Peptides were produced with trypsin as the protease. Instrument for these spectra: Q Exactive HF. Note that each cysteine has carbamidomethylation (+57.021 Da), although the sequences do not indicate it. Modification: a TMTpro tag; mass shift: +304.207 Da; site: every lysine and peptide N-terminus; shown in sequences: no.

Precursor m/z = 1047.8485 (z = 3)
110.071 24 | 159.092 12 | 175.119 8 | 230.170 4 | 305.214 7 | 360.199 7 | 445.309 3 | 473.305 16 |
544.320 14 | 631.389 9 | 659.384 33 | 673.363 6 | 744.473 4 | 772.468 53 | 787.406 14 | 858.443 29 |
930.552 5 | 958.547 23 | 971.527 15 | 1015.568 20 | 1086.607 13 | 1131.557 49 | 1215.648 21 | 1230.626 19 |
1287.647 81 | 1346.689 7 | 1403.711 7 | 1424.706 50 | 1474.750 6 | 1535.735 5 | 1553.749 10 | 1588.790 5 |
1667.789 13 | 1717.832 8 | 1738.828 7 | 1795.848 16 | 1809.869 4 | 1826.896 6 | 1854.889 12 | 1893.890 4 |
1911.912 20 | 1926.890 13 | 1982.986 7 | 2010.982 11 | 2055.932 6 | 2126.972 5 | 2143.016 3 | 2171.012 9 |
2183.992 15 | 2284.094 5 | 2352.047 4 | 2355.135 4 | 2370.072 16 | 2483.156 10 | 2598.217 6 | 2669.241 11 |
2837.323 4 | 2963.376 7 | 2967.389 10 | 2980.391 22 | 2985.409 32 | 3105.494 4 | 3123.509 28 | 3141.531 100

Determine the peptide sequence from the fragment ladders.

With a charge of 3+, the precursor at m/z 1047.8485 amounts to 3140.524 Da as a neutral molecule.

y ladder as read from the C-terminus, with water plus a proton (19.018) as the base:
y1 175.119: +156.101 = R
y3 360.199: +185.080 = a mass that would fit A + N, or G + Q
y5 544.320: +184.121 = a mass that would fit A + L/I
y6 673.363: +129.043 = E
y7 787.406: +114.043 = N
y8 858.443: +71.037 = A
y9 971.527: +113.084 = L/I
y10 1131.557: +160.030 = C(+57.02)
y11 1230.626: +99.069 = V
y12 1287.647: +57.021 = G
y13 1424.706: +137.059 = H
y14 1553.749: +129.043 = E
y15 1667.789: +114.040 = N
y16 1738.828: +71.039 = A
y17 1795.848: +57.020 = G
y18 1926.890: +131.042 = M
y19 2055.932: +129.042 = E
y20 2126.972: +71.040 = A
y21 2183.992: +57.020 = G
y22 2370.072: +186.080 = W
y23 2483.156: +113.084 = L/I
From the last y ion to the whole peptide (MH+): 658.37 = unidentified residues

Here is the b series, read from the N-terminus and starting from a proton (1.007):
b2 473.305: +472.298 = a mass that would fit A + P, after taking off the terminal +304.21
b3 659.384: +186.079 = W
b4 772.468: +113.084 = L/I
b5 958.547: +186.079 = W
b6 1015.568: +57.021 = G
b7 1086.607: +71.039 = A
b8 1215.648: +129.041 = E
b9 1346.689: +131.041 = M
b10 1403.711: +57.022 = G
b11 1474.750: +71.039 = A
b12 1588.790: +114.040 = N
b13 1717.832: +129.042 = E
b14 1854.889: +137.057 = H
b15 1911.912: +57.023 = G
b16 2010.982: +99.070 = V
b17 2171.012: +160.030 = C(+57.02)
b18 2284.094: +113.082 = L/I
b19 2355.135: +71.041 = A
b21 2598.217: +243.082 = a mass that would fit D + Q, or E + N, or G + W
b22 2669.241: +71.024 = A

Between the cleavages of b 2669.241 and y 360.199, by the precursor mass: 113.10 = L/I

Result: <472.298>WLWGAEMGANEHGVCLANEAL<185.080>R, incomplete where a mass is shown. Each L may be isoleucine.

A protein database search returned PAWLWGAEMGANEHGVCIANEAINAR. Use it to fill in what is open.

472.298 Da is (+304.21)-PA, whose residues add up to 472.297.
185.080 Da is NA, whose residues add up to 185.080.
Calculated mass 3140.524 Da; observed 3140.524 Da.

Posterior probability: 0.99
Peak identities:
m/z 3141.531: parent
m/z 1287.647: y12
m/z 772.468: b4
m/z 1424.706: y13
m/z 1131.557: y10
m/z 659.384: b3
m/z 858.443: y8
m/z 110.071: immonium H
m/z 958.547: b5
m/z 1215.648: b8
m/z 1015.568: b6
m/z 1911.912: b15
m/z 1230.626: y11
m/z 1795.848: y17
m/z 473.305: b2
m/z 2370.072: y22
m/z 2183.992: y21
m/z 971.527: y9
m/z 544.320: y5
m/z 787.406: y7
m/z 1086.607: b7
m/z 1926.890: y18
m/z 1667.789: y15
m/z 1854.889: b14
m/z 159.092: immonium W
m/z 2010.982: b16
m/z 2669.241: b22
m/z 2483.156: y23
m/z 1553.749: y14
m/z 631.389: a3
m/z 2171.012: b17
m/z 175.119: y1
m/z 1717.832: b13
m/z 1346.689: b9
m/z 360.199: y3
m/z 1403.711: b10
m/z 305.214: tag ion
m/z 1738.828: y16
m/z 1982.986: a16
m/z 1826.896: a14
m/z 2055.932: y19
m/z 2598.217: b21
m/z 673.363: y6
m/z 1474.750: b11
m/z 2284.094: b18
m/z 2126.972: y20
m/z 1535.735: y14-H2O
m/z 930.552: a5
m/z 1588.790: b12
m/z 2352.047: y22-H2O
m/z 744.473: a4
m/z 2355.135: b19
m/z 1893.890: b15-H2O
m/z 445.309: a2
m/z 2143.016: a17